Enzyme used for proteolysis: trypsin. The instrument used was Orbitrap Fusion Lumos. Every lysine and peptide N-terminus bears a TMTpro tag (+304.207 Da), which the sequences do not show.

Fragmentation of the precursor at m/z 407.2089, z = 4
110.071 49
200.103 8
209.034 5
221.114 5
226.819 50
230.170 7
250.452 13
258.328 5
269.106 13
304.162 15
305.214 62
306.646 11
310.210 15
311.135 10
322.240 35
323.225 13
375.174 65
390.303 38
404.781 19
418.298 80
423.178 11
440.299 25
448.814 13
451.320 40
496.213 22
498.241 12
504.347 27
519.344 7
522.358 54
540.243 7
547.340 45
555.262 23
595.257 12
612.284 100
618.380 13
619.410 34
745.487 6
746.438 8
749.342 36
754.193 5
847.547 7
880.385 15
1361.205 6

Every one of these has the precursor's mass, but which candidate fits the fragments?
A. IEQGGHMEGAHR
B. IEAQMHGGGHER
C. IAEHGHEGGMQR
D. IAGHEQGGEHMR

B = IEAQMHGGGHER. Matches (b and y ions) = 3 for A, 15 for B, 2 for C and 1 for D.

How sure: near certain
Fragment ions: y6+ 612.28, b1+ 418.30, y7++ 375.17, cleaved tag 305.21, Imm-H 110.07, b2+ 547.34, a1+ 390.30, y7+ 749.34, y5+ 555.26, y9-NH3++ 496.21, y8+ 880.39, y2+ 304.16, b3+ 618.38, y7+++ 250.45, int. MH 269.11, y4+ 498.24, y6-NH3+ 595.26, y6++ 306.65, b4+ 746.44, int. AQ 200.10, y10++ 540.24, a2+ 519.34, y3++ 221.11